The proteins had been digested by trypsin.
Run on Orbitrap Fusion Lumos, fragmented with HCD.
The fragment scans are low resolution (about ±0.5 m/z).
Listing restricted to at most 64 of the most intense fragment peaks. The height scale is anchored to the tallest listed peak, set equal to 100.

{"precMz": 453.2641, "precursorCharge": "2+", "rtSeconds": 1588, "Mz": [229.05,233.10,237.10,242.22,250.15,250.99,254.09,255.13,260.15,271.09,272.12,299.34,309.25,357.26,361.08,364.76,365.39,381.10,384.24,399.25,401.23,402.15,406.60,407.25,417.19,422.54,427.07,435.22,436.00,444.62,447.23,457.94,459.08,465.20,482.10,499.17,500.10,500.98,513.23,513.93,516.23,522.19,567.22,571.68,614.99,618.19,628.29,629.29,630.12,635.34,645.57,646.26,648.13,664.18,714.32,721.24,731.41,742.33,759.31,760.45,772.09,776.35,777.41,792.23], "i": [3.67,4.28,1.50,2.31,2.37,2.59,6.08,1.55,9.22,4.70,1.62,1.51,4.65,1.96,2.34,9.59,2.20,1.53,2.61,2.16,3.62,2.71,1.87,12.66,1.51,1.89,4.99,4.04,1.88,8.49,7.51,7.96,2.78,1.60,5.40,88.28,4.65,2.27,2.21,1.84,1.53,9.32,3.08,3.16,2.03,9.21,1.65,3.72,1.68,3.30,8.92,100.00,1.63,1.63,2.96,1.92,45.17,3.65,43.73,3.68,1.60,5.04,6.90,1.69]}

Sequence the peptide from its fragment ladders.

In neutral form, the 2+ precursor at m/z 453.2641 has a mass of 904.514 Da.

The y series goes from the C-terminus, and its starting value is water plus a proton (19.018):
y2 260.15: +241.13 = possibly K/Q + L/I (order not shown)
y3 407.25: +147.10 = F
y4 522.19: +114.94 = D
y5 635.34: +113.15 = L/I
How far from the last y ion to MH+? 270.18 = possibly N + R (order not shown)

b series, read from the N-terminus, beginning at a proton (1.007):
b2 271.09: +270.08 = possibly N + R (order not shown)
b3 384.24: +113.15 = L/I
b4 499.17: +114.93 = D
b5 646.26: +147.09 = F
b6 759.31: +113.05 = L/I
Last b ion to MH+ minus water: 128.20 = K/Q

Putting the steps together: {270.08}LDFL(K/Q). This is not a full sequence. L is written for L/I.

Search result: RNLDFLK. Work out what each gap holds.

Gap 270.08 -> RN (270.144)
The peptide's calculated mass is 904.513 Da.

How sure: very strong
Peak identities:
242.22 y(2)-H2O
254.09 b(2)-NH3
260.15 y(2)
271.09 b(2)
384.24 b(3)
407.25 y(3)
482.10 b(4)-NH3
499.17 b(4)
500.10 b(4) 13C
522.19 y(4)
618.19 y(5)-NH3 or a(5)
629.29 b(5)-NH3
630.12 b(5)-NH3 13C
635.34 y(5)
646.26 b(5)
731.41 a(6) or y(6)-H2O
742.33 b(6)-NH3
759.31 b(6)
760.45 b(6) 13C